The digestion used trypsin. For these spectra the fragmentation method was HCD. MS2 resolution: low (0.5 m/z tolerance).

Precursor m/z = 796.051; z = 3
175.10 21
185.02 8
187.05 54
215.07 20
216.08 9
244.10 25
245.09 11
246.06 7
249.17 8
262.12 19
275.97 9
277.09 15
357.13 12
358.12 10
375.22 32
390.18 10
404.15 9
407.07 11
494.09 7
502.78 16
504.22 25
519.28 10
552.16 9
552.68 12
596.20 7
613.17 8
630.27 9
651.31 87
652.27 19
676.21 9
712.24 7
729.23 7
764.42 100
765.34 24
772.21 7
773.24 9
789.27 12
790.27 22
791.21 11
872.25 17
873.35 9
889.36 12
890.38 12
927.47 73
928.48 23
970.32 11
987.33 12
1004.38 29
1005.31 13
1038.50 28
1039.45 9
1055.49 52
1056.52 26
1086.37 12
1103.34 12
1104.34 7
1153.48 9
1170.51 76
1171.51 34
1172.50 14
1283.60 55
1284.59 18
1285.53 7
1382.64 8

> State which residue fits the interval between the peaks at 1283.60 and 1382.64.
It works out to 99.04, which fits valine (V) (residue mass 99.07).

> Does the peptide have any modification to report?
Yes, it bears carbamidomethylation on C3.

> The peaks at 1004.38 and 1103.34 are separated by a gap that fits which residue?
With a residue mass of 99.07, valine (V) matches the gap of 98.96.

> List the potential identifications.
1. DVC(+57.02)DKGNTNVLDQYIFELSR: confident, 99%

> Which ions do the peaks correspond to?
175.10 -> y1, 187.05 -> a2, 215.07 -> b2, 244.10 -> y2-H2O, 262.12 -> y2, 357.13 -> b3-H2O or y3-H2O, 375.22 -> y3, 502.78 -> b9++, 504.22 -> y4, 552.68 -> b10++, 651.31 -> y5, 652.27 -> y5 isotope, 764.42 -> y6, 765.34 -> y6 isotope, 772.21 -> b7-NH3, 789.27 -> b7, 872.25 -> b8-H2O, 890.38 -> b8, 927.47 -> y7, 928.48 -> y7 isotope, 987.33 -> b9-NH3, 1004.38 -> b9, 1005.31 -> b9 isotope, 1038.50 -> y8-NH3, 1039.45 -> y8-NH3 isotope, 1055.49 -> y8, 1056.52 -> y8 isotope, 1086.37 -> y18++ or b10-NH3, 1103.34 -> b10, 1104.34 -> b10 isotope, 1153.48 -> y9-NH3, 1170.51 -> y9, 1171.51 -> y9 isotope, 1283.60 -> y10, 1284.59 -> y10 isotope, 1382.64 -> y11

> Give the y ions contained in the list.
y1, y2, y3, y4, y5, y6, y7, y8, y9, y10 and y11.

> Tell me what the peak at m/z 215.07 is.
m/z 215.07 is labelled b2, which refers to the first 2 residues (DV), charge 1+.

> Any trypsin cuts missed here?
1 skipped, after K5.

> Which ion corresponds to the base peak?
For m/z 764.42, the assignment is y6: the last 6 residues (IFELSR), charge 1+.